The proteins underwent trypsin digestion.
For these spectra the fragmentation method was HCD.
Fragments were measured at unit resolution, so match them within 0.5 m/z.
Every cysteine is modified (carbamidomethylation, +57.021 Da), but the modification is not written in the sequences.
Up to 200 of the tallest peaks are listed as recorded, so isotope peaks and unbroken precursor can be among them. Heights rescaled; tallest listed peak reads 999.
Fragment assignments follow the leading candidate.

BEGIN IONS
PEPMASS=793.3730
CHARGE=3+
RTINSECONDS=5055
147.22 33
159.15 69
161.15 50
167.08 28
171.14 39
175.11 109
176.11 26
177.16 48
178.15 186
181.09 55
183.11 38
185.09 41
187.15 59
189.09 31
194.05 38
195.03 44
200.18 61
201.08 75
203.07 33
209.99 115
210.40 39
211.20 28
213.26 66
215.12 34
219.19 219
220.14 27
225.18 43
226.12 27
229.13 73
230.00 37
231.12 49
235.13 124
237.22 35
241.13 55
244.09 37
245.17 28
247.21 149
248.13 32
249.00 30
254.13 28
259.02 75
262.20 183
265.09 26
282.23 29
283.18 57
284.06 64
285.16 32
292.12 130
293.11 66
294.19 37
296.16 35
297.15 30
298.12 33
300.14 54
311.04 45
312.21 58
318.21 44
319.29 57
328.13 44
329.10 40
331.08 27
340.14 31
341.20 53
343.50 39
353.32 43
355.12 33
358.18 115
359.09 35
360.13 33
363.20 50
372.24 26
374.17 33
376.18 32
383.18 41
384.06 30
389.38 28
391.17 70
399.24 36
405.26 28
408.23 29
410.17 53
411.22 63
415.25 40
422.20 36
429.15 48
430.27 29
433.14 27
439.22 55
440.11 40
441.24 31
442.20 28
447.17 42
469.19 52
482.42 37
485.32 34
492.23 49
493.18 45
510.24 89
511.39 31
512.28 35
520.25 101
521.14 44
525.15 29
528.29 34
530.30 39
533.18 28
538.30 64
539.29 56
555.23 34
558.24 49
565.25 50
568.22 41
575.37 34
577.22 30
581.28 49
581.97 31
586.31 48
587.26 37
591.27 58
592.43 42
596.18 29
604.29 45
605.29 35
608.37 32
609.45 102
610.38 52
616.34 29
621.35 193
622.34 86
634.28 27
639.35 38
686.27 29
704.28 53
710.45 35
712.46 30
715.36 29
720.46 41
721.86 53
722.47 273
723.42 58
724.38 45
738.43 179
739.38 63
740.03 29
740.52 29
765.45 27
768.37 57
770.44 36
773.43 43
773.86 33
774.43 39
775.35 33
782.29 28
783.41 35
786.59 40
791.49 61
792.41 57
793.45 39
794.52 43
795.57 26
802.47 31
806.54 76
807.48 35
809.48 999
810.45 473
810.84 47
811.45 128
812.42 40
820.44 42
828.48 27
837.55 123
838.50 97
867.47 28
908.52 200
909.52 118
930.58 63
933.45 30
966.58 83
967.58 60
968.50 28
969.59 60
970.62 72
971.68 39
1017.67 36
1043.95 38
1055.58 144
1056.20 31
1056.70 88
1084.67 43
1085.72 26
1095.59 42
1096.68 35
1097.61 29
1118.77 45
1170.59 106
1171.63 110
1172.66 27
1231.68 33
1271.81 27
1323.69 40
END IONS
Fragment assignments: 175.11 y1, 219.19 a2, 247.21 b2, 262.20 y2, 520.25 y4, 521.14 y4 iso1, 538.30 b4, 609.45 b5, 610.38 b5 iso1, 621.35 y5, 622.34 y5 iso1, 722.47 y6, 723.42 y6 iso1, 738.43 b6, 739.38 b6 iso1, 809.48 y7, 810.45 y7 iso1, 837.55 b7, 908.52 y8, 909.52 y8 iso1, 966.58 b8, 967.58 b8 iso1, 1055.58 y9, 1095.59 b9, 1096.68 b9 iso1, 1170.59 y10, 1323.69 b11
Peptide matches:
- VFYQAEVEELDFVSTTEESR, confident
Modifications: none
Precursor error: +0.4 ppm
Share of listed intensity explained: 36%
Bonds covered: 16 of 19
Measured neutral mass: 2377.097 Da